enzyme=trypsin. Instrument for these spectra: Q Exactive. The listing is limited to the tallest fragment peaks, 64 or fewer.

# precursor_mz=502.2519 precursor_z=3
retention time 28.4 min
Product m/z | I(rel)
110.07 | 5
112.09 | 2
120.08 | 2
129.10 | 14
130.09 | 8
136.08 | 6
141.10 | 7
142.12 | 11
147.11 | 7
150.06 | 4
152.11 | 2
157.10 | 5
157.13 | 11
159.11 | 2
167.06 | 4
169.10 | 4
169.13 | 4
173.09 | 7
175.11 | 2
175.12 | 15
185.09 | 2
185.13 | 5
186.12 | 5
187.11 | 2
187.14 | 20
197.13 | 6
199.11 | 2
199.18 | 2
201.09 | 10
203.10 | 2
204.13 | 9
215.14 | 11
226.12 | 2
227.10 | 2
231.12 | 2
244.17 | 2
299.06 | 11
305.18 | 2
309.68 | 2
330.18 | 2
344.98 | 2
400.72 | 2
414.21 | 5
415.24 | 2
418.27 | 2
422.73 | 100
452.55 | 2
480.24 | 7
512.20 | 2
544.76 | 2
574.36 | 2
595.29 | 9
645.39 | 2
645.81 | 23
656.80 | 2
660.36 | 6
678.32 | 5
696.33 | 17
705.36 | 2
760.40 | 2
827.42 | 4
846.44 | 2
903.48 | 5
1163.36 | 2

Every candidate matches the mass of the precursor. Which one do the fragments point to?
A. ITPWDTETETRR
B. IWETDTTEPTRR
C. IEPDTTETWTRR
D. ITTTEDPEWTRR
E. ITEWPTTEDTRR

Option D. b and y ions matched to peaks: 4 for A, 2 for B, 3 for C, 9 for D and 4 for E.

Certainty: high, 99%
Assigned peaks:
422.73 y6^2
645.81 y10^2
187.14 a2
696.33 y11^2
175.12 y1
215.14 b2
595.29 y9^2
480.24 y7^2
197.13 b2-H2O
414.21 y6-NH3^2
827.42 y6-NH3
203.10 internal TT
544.76 y8^2
199.11 internal PE-CO
185.09 internal TT-H2O
112.09 Imm-R-NH3
309.68 y4^2
227.10 internal PE